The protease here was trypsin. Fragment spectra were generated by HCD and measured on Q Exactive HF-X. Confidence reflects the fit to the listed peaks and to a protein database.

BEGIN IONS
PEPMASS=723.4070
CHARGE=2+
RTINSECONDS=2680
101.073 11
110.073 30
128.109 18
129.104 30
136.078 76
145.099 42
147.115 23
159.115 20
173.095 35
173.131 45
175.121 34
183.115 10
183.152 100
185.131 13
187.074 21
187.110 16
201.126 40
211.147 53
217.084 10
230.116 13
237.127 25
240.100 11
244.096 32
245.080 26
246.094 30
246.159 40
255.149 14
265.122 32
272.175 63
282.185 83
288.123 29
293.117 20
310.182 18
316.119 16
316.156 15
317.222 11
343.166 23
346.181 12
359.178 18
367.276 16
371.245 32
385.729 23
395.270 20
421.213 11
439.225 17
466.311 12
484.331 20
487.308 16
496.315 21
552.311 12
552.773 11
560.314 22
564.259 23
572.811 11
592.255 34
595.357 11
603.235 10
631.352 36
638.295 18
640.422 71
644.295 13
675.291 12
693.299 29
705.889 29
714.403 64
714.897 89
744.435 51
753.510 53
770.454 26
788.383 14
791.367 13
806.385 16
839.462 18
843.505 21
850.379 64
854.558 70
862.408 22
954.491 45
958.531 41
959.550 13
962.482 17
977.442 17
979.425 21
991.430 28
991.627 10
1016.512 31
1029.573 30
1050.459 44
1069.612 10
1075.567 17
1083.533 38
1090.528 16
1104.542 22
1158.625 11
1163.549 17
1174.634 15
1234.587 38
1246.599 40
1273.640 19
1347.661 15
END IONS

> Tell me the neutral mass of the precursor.
1444.799 Da, i.e. (m/z − 1.00728) × 2.

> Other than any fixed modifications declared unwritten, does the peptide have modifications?
Yes, as follows: cyclisation to pyroglutamate on the N-terminus.

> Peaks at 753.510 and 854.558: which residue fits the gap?
gap=101.048; residue=threonine (T); residue mass=101.048

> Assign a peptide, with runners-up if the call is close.
(pyro)-QQTNHTIGVIVPR
Certainty: 0.99
Also possible: none

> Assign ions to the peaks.
y1+ = 175.121, y2+ = 272.175, y3+ = 371.245, y4+ = 484.331, y6+ = 640.422, y7+ = 753.510, y8+ = 854.558, y9++ = 496.315, b2+ = 240.100, b5+ = 592.255, b6+ = 693.299, b7+ = 806.385, b9+ = 962.482, b10+ = 1075.567, b11+ = 1174.634, y2-NH3+ = 255.149, y9-H2O++ = 487.308, b6-H2O+ = 675.291, b7-H2O+ = 788.383, a5+ = 564.259, precursor-H2O++ = 714.403, precursor-NH3++ = 714.897, imm Q = 101.073, imm H = 110.073